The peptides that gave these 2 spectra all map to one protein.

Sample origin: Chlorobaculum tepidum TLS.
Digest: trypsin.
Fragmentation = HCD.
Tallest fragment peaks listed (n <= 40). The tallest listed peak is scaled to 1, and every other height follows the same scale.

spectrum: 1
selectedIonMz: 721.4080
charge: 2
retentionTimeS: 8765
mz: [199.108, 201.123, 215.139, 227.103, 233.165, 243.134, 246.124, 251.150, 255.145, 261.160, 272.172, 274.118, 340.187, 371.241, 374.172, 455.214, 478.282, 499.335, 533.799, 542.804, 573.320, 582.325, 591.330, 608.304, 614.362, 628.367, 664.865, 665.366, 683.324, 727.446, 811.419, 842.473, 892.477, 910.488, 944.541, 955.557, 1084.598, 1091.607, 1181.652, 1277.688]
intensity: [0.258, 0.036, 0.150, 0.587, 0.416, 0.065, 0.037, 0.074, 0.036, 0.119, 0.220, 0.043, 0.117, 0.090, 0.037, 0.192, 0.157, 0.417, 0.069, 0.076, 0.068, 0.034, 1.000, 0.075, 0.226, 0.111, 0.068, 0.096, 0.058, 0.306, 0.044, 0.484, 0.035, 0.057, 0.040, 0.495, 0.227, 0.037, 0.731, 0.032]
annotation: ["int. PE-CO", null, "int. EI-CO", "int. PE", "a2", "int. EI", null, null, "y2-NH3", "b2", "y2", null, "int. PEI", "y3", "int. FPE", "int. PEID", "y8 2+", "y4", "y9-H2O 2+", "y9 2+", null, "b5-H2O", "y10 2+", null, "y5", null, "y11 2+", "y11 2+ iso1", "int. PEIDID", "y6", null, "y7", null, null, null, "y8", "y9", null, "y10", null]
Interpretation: IFPEIDIDKVPR, very high

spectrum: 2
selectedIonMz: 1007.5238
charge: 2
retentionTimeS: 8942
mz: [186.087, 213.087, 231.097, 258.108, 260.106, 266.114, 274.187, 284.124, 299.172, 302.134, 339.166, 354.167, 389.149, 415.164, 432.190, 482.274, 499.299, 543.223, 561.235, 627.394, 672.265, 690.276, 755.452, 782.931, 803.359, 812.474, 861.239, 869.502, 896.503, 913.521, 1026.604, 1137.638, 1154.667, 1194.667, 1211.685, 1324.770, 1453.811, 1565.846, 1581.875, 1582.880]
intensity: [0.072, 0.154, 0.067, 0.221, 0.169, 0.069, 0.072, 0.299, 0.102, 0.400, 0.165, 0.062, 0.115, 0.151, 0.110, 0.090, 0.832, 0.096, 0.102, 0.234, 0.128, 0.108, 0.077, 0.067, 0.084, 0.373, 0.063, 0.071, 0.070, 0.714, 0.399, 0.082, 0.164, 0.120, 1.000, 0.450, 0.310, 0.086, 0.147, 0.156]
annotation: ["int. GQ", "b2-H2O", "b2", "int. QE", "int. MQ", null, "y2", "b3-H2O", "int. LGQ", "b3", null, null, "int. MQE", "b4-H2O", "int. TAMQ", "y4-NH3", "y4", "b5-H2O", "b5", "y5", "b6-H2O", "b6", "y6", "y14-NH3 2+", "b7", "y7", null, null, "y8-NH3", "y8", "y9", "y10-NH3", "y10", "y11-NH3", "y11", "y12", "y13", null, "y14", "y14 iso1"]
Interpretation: ETAMQELGQITGQKPQVR, very high

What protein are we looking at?
Large ribosomal subunit protein uL5 (rplE, Q8KAI4).

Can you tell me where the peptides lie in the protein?
ETAMQELGQITGQKPQVR (52-69), IFPEIDIDKVPR (138-149).

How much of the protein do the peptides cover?
16%, that is 30 of 183 residues.